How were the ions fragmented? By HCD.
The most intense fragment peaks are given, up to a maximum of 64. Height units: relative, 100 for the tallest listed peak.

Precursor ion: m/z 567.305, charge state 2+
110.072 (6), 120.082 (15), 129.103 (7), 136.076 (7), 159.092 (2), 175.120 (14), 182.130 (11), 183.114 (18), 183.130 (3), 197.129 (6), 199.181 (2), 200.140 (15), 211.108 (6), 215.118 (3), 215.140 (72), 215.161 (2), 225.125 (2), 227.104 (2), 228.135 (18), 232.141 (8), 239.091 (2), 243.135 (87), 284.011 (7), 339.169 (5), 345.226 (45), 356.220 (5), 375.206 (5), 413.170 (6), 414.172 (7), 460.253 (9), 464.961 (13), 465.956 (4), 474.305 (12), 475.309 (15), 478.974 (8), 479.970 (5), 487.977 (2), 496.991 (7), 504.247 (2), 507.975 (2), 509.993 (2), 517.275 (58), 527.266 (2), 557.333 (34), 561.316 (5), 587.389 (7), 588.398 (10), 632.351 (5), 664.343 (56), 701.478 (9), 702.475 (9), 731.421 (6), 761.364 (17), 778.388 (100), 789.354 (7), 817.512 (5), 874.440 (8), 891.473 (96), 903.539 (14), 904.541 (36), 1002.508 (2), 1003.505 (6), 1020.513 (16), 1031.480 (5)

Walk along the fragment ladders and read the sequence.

The precursor at m/z 567.305 with charge 2+ has a neutral mass of 1132.595 Da.

Take water plus a proton (19.018) as the start and read the y series from the C-terminus:
y1 175.120: +156.102 = R
y2 232.141: +57.021 = G
y3 345.226: +113.085 = L/I
y4 460.253: +115.027 = D
y5 517.275: +57.022 = G
y6 664.343: +147.068 = F
y7 778.388: +114.045 = N
y8 891.473: +113.085 = L/I
y9 1020.513: +129.040 = E
Spacing between the final y ion and MH+: 113.09 = L/I

b fragments, read from the N-terminus, starting with one proton (1.007):
b2 243.135: +242.128 = possibly E + L/I, or K + N (order not shown)
b3 356.220: +113.085 = L/I

The match is the peptide LEINFGDLGR. Its calculated mass is 1132.588 Da. The steps do not tell L from I, so the letters chosen there are not shown by the ladders.

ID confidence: 0.99
What each peak is:
- imm(F), 120.082
- y1, 175.120
- internal IN-CO, 200.140
- a2, 215.140
- b2-H2O, 225.125
- internal IN, 228.135
- y2, 232.141
- b2, 243.135
- y3, 345.226
- b3, 356.220
- internal INF, 375.206
- y4, 460.253
- internal EINF, 504.247
- y5, 517.275
- y6, 664.343
- y7-NH3, 761.364
- y7, 778.388
- y8-NH3, 874.440
- y8, 891.473
- y9-H2O, 1002.508
- y9, 1020.513